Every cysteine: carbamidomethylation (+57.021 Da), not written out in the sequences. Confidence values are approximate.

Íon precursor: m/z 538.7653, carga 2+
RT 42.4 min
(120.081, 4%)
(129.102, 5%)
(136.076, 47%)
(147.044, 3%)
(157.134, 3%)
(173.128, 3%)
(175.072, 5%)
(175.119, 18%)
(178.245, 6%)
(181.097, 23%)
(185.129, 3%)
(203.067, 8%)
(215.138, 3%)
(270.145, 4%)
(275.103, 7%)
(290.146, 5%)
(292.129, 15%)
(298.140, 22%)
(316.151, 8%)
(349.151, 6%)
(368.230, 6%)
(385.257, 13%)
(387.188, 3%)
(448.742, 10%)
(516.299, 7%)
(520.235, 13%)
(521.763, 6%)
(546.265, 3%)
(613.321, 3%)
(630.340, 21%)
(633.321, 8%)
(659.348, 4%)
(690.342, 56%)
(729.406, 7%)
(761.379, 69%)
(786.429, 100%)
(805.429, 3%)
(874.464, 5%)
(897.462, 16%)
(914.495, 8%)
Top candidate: DSIAGLTEDR
Conf.: 99%
Explained intensity: 39%; Backbone bonds with an ion: 7 of 9; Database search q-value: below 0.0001; Measured neutral mass: 1075.516 Da
What each peak is:
mz,ion
175.072,a2
175.119,y1
203.067,b2
290.146,y2
298.140,b3-H2O
316.151,b3
387.188,b4
520.235,y4
633.321,y5
690.342,y6
761.379,y7
874.464,y8
Another precursor seems to contribute: YQGVNMPIR, charge 2, m/z 539.28; its peaks: b2 292.129, b3 349.151, y3 385.257, y4 516.299, y5 630.340, y6 729.406, y7 786.429, y8 914.495

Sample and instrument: organism=Moorella thermoacetica ATCC 39073. Recorded for this sample: strain: ATCC 39073. The enzyme used for digestion was trypsin. Acquired on Orbitrap Fusion Lumos with HCD.